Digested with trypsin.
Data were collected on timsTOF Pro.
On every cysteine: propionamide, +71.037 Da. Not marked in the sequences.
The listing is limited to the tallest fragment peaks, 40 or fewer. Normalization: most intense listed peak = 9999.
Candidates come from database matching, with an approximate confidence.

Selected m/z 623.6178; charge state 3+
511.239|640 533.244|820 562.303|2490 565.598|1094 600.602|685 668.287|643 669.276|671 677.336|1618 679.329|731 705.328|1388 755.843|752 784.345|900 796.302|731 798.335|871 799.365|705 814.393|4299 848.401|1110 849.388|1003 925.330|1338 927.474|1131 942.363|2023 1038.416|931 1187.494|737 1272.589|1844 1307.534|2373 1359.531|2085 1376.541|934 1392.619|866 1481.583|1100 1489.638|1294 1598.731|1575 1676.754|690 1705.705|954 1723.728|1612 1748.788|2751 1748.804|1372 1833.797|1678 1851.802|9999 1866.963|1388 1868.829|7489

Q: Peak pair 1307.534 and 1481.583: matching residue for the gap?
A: Gap 174.049: cysteine (C) with propionamide, residue mass 174.046.

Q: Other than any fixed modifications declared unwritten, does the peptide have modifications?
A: No, none to report.

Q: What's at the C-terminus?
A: Lysine [K].

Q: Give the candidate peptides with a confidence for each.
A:
* CPSTHSEELHDCIQK, 99%

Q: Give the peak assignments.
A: y4 at 562.303, y14(3+) at 565.598, y5 at 677.336, y11(2+) at 705.328, y13(2+) at 799.365, y6 at 814.393, y7 at 927.474, b8 at 942.363, y10 at 1272.589, b11 at 1307.534, y11-17 at 1392.619, b12 at 1481.583, b14-17 at 1705.705, p at 1868.829